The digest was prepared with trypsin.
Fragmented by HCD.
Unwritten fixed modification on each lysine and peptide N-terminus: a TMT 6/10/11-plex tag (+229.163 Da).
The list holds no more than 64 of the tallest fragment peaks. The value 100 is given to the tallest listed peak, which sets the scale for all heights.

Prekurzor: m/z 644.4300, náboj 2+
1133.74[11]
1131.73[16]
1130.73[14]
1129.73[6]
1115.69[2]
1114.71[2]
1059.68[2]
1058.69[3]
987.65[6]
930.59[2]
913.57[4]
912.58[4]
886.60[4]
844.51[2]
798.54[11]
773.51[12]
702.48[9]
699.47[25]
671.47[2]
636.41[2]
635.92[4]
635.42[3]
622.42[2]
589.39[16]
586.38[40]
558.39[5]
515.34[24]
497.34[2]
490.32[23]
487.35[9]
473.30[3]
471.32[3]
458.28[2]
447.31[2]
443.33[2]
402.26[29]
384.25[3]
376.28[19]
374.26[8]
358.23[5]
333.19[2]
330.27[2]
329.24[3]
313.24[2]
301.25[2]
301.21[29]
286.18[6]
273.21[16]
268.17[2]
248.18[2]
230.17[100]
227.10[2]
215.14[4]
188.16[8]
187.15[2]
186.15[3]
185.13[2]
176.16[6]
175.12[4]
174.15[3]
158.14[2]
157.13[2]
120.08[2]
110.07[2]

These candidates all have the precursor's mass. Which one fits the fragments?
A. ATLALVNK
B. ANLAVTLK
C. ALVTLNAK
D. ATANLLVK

Best fit: A

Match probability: 0.99
Peaks accounted for:
157.13,LA-CO internal
185.13,LA internal
187.15,TL-CO internal
215.14,TL internal
230.17,intact tag
268.17,TLA-H2O internal
273.21,a1
286.18,TLA internal
301.21,b1
374.26,a2
376.28,y1
384.25,b2-H2O
402.26,b2
473.30,y2-NH3
487.35,a3
490.32,y2
497.34,b3-H2O
515.34,b3
558.39,a4
586.38,b4
589.39,y3
635.42,parent-H2O++
635.92,parent-NH3++
671.47,a5
699.47,b5
702.48,y4
773.51,y5
798.54,b6
886.60,y6
912.58,b7
987.65,y7